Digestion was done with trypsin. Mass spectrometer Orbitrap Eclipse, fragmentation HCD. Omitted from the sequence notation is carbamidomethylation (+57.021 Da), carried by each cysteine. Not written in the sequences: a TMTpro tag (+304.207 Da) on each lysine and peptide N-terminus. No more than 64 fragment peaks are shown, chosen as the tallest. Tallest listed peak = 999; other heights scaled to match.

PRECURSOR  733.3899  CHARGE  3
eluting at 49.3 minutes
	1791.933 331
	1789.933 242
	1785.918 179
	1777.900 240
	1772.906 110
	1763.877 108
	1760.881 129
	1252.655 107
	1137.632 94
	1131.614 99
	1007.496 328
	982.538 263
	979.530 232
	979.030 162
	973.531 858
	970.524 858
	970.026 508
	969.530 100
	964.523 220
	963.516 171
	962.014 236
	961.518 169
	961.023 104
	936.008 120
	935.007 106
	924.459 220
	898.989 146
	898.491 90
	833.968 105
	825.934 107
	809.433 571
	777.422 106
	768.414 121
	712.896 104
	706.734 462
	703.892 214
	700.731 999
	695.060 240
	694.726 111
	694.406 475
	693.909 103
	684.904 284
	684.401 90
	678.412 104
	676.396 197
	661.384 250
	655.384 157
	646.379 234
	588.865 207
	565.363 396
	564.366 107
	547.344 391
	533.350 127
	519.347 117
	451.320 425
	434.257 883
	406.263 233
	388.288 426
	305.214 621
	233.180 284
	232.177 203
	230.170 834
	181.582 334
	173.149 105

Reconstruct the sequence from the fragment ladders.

The neutral mass calculated from the precursor m/z 733.3899 and charge 3+ is 2197.148 Da.

From a start of water plus a proton (19.018), the y ions read from the C-terminal end:
y1 451.320: +432.302 = K(+304.21)
y2 565.363: +114.043 = N
y3 694.406: +129.043 = E
y4 809.433: +115.027 = D
y5 924.459: +115.026 = D
Subtracting the last y ion from MH+: 1273.70 = an unresolved gap

For the b series, read from the N-terminus and start from a proton (1.007):
b1 434.257: +433.250 = E with the terminal +304.21
b2 547.344: +113.087 = L/I
b3 661.384: +114.040 = N

The complement of y 924.459 lies 613.32 from b 661.384: an unresolved gap

So far the sequence reads ELN[613.32 Da]DDENK, with masses in place of the unread parts. I and L are not distinguished.

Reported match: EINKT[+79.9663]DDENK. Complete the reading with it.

613.32 Da is K[+304.2071]T[+79.9663], whose residues add up to 613.316.
Total: 2197.145 Da calculated, 2197.148 Da from the precursor.

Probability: 99%
What each peak is:
ion	m/z
prec-98^3	700.731
b1	434.257
tag ion	305.214
y4	809.433
y3	694.406
y1	451.320
y2	565.363
b2	547.344
y6-98	1007.496
b3	661.384
b6-98^2	646.379
a1	406.263
y5	924.459
b7-98^2	703.892
b5-98^2	588.865
y3-18	676.396
b8-98^2	768.414
a2	519.347
y8-98^2	777.422
y9-98^2	833.968